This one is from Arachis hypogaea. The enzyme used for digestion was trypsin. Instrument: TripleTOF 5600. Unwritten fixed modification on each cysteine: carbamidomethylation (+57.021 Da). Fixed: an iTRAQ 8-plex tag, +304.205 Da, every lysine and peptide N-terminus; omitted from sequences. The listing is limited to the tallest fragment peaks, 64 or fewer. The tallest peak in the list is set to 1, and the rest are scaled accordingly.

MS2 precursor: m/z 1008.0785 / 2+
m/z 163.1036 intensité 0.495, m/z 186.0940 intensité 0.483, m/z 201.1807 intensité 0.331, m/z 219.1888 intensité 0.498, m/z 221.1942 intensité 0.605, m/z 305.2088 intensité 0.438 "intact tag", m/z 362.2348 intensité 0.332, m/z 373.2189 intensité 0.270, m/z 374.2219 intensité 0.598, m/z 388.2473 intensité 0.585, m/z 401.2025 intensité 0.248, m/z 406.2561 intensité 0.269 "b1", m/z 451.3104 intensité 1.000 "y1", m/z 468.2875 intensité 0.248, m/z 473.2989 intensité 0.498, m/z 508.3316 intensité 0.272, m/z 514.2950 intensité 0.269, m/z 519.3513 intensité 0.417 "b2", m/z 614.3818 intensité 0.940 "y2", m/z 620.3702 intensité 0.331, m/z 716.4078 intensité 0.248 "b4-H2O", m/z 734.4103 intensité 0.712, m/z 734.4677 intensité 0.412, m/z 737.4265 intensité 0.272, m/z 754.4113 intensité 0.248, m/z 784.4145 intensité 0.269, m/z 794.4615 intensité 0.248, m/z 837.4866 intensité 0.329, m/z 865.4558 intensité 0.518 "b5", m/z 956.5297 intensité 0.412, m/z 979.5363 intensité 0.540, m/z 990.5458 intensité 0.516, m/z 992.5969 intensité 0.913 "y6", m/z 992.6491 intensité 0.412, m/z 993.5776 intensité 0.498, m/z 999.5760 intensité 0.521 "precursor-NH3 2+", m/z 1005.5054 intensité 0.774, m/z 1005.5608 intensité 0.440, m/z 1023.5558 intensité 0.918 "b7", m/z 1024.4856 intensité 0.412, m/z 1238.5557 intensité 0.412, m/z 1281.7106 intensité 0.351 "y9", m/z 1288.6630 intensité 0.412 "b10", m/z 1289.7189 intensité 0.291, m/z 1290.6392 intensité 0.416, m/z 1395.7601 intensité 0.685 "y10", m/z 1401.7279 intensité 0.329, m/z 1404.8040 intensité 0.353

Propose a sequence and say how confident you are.
TLTNMGTPPAIYK (confident, 99%)

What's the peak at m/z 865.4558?
The peak at m/z 865.4558 is assigned to b5, which represents the first 5 residues (TLTNM), charge 1+.